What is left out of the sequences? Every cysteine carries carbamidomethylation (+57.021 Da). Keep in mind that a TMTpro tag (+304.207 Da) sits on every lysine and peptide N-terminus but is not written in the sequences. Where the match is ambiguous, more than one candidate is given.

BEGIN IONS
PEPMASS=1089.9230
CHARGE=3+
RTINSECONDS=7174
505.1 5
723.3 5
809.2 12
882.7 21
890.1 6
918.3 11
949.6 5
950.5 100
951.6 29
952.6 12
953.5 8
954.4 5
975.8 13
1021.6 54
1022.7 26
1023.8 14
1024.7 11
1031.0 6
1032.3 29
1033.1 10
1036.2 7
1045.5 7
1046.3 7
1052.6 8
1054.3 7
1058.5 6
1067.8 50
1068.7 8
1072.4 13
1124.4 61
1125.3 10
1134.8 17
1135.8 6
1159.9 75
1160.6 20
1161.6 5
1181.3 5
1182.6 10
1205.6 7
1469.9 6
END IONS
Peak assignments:
y6 950.5
y7 1021.6
y8 1134.8
y9 1205.6
b9 1182.6
b12 1469.9
b13(2+) 809.2
b15(2+) 918.3
b16(2+) 975.8
b17(2+) 1032.3
b18(2+) 1067.8
b19(2+) 1124.4
b20(2+) 1159.9
b18-18(2+) 1058.5
b5 or b14(2+) 882.7
y6 isotope 951.6
y7 isotope 1022.7
y8 isotope 1135.8
Assignment: TSLYLAASASAEFFADIALAPMEAAK
Conf.: 90%
Other candidates: nothing close
Monoisotopic mass: 3266.7394 Da; Precursor mass error: +2.4 ppm; Protein match: Solute carrier family 25 member 3 (SLC25A3, Q00325); Location: 162-187; Organism: Homo sapiens; Measured neutral mass: 3266.747 Da; Order taken from the database: T1-A9, S10-E12, F14-A15, P21-K26

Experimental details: Organism(s): Homo sapiens. Sample details: material: retina (macular punch inferior to fovea); mixed in multiplex: post-mortem interval 12 h and 18 h, 7 donors; fraction: high pH fraction 90% acetonitrile. Protein cleavage by trypsin. For these measurements the instrument was Orbitrap Eclipse and fragmentation was done by CID. Fragment m/z values are accurate only to about 0.5.